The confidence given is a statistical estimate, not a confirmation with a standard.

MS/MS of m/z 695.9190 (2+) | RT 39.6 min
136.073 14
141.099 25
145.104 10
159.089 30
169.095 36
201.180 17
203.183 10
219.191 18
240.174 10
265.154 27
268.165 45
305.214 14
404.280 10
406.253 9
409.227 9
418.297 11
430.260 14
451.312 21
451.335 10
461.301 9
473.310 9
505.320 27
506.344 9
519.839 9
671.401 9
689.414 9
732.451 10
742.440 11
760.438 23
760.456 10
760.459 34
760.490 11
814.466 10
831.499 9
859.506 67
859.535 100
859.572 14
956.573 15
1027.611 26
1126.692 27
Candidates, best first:
* [iTRAQ8plex]-TVPSAVPAVVF (99%)
Mods: an iTRAQ 8-plex tag on the N-terminus
Calculated mass: 1389.8175 Da
Matched intensity: 37%
Bond coverage: 8 of 10
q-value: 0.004
Order taken from the database: P3-S4, V10-F11
Peak annotations:
136.073 14 n/a
141.099 25 n/a
145.104 10 n/a
159.089 30 n/a
169.095 36 n/a
201.180 17 n/a
203.183 10 n/a
219.191 18 n/a
240.174 10 n/a
265.154 27 y2
268.165 45 internal-AVP
305.214 14 cleaved tag
404.280 10 n/a
406.253 9 b1
409.227 9 n/a
418.297 11 n/a
430.260 14 n/a
451.312 21 n/a
451.335 10 n/a
461.301 9 n/a
473.310 9 n/a
505.320 27 b2
506.344 9 n/a
519.839 9 n/a
671.401 9 b4-H2O
689.414 9 b4
732.451 10 n/a
742.440 11 b5-H2O
760.438 23 n/a
760.456 10 b5
760.459 34 n/a
760.490 11 n/a
814.466 10 n/a
831.499 9 n/a
859.506 67 b6
859.535 100 n/a
859.572 14 n/a
956.573 15 b7
1027.611 26 b8
1126.692 27 b9

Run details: Sample source (organism): Arachis hypogaea. Recorded for this sample: run type: fraction series; material: shell; extract: high-pH reversed-phase peptide fraction; itraq channels: mixed treatment conditions. Cleaved with trypsin. Instrument for these spectra: TripleTOF 5600.